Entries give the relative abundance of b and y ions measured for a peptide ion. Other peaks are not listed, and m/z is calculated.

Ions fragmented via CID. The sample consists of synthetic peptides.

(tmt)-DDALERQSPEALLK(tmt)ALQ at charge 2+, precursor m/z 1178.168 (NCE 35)
[345.197:3] "b1+"
[460.224:7] "b2+"
[531.261:4] "b3+"
[644.345:4] "b4+"
[649.898:1] "y10++"
[688.456:9] "y4+"
[721.360:2] "b11++"
[773.388:11] "b5+"
[777.902:2] "b12++"
[791.978:17] "y12++"
[801.540:8] "y5+"
[834.444:2] "b13++"
[856.499:3] "y13++"
[913.041:6] "y14++"
[914.624:7] "y6+"
[929.489:7] "b6+"
[948.559:100] "y15++"
[985.661:18] "y7+"
[1006.073:97] "y16++"
[1013.073:75] "b14++"
[1048.591:88] "b15++"
[1057.548:9] "b7+"
[1105.133:75] "b16++"
[1114.703:16] "y8+"
[1144.580:12] "b8+"
[1211.756:12] "y9+"
[1241.632:1] "b9+"
[1298.788:6] "y10+"
[1370.675:17] "b10+"
[1426.847:6] "y11+"
[1441.712:6] "b11+"
[1554.796:7] "b12+"
[1582.948:7] "y12+"
[1667.880:9] "b13+"
[1711.990:1] "y13+"
[1825.074:1] "y14+"
[1896.112:5] "y15+"

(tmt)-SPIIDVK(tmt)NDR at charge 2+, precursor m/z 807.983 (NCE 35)
[290.146:1] "y2+"
[317.202:21] "b1+"
[430.761:7] "y5++"
[527.339:9] "b3+"
[601.359:2] "y8++"
[606.392:2] "b7++"
[640.423:11] "b4+"
[649.885:23] "y9++"
[663.413:1] "b8++"
[720.927:53] "b9++"
[755.450:97] "b5+"
[761.447:6] "y4+"
[854.518:5] "b6+"
[860.515:100] "y5+"
[975.542:13] "y6+"
[1088.626:7] "y7+"
[1201.710:1] "y8+"
[1211.776:3] "b7+"
[1298.763:44] "y9+"
[1325.819:2] "b8+"
[1440.846:42] "b9+"

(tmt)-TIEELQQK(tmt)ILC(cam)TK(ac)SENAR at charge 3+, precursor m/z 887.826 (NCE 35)
[288.640:2] "y5++"
[331.218:10] "b1+"
[360.199:19] "y3+"
[373.693:2] "y6++"
[424.217:1] "y7++"
[444.302:11] "b2+"
[489.242:7] "y4+"
[504.232:3] "y8++"
[560.774:4] "y9++"
[573.345:25] "b3+"
[576.274:16] "y5+"
[702.387:54] "b4+"
[714.927:100] "b8++"
[746.379:17] "y6+"
[771.469:97] "b9++"
[795.945:14] "y11++"
[815.471:31] "b5+"
[828.011:76] "b10++"
[847.427:28] "y7+"
[859.975:56] "y12++"
[908.026:35] "b11++"
[924.004:22] "y13++"
[943.530:22] "b6+"
[958.550:17] "b12++"
[980.546:22] "y14++"
[1007.457:30] "y8+"
[1043.603:13] "b13++"
[1045.067:41] "y15++"
[1071.588:19] "b7+"
[1087.119:9] "b14++"
[1109.589:30] "y16++"
[1120.542:49] "y9+"
[1151.640:28] "b15++"
[1166.131:12] "y17++"
[1233.626:29] "y10+"
[1244.180:41] "b17++"
[1428.846:5] "b8+"
[1590.884:5] "y11+"
[1655.014:3] "b10+"
[1718.942:2] "y12+"
[1916.093:4] "b12+"

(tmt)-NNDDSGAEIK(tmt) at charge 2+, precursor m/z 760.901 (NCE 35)
[344.213:9] "b1+"
[373.734:1] "y5++"
[376.276:43] "y1+"
[458.256:8] "b2+"
[474.764:1] "y7++"
[489.360:37] "y2+"
[573.283:78] "b3+"
[589.299:7] "y9++"
[618.402:9] "y3+"
[688.310:92] "b4+"
[689.440:25] "y4+"
[746.461:23] "y5+"
[775.342:7] "b5+"
[832.363:10] "b6+"
[833.493:100] "y6+"
[903.401:12] "b7+"
[948.520:51] "y7+"
[1032.443:32] "b8+"
[1063.547:6] "y8+"
[1145.527:31] "b9+"
[1177.590:10] "y9+"

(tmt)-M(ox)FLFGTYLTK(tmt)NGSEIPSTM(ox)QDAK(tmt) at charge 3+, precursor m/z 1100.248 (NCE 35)
[447.313:57] "y2+"
[562.340:29] "y3+"
[968.026:14] "b13++"
[1032.547:100] "b14++"
[1089.089:29] "b15++"
[1122.566:100] "y8+"
[1235.650:14] "y9+"
[1258.159:29] "y19++"
[1331.694:29] "y20++"
[1426.716:86] "b21++"
[1461.770:29] "y22++"
[1508.746:14] "y12+"

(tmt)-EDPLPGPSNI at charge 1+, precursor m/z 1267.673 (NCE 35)
[359.213:2] "b1+"
[430.230:4] "y4+"
[474.240:65] "b2+"
[487.251:1] "y5+"
[571.292:11] "b3+"
[584.304:76] "y6+"
[684.377:100] "b4+"
[697.388:3] "y7+"
[781.429:3] "b5+"
[794.441:35] "y8+"
[838.451:19] "b6+"
[909.468:11] "y9+"
[935.504:1] "b7+"
[1022.536:9] "b8+"
[1136.578:30] "b9+"

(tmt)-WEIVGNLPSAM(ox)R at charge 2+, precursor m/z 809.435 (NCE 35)
[545.292:100] "b2+"
[577.276:67] "y5+"
[658.376:100] "b3+"
[757.445:100] "b4+"
[861.425:33] "y8+"
[928.509:67] "b6+"
[960.493:33] "y9+"
[1041.593:100] "b7+"
[1073.577:33] "y10+"
[1138.646:33] "b8+"
[1202.620:33] "y11+"

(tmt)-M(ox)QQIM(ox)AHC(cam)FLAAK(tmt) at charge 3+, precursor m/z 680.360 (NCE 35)
[376.276:24] "y1+"
[447.313:47] "y2+"
[505.264:18] "b2+"
[518.350:65] "y3+"
[538.300:18] "y7++"
[551.273:24] "b7++"
[631.434:100] "y4+"
[633.323:6] "b3+"
[704.822:35] "b9++"
[746.407:6] "b4+"
[761.364:47] "b10++"
[778.502:53] "y5+"
[796.883:29] "b11++"
[832.401:12] "b12++"
[893.442:6] "b5+"
[938.533:35] "y6+"
[964.479:12] "b6+"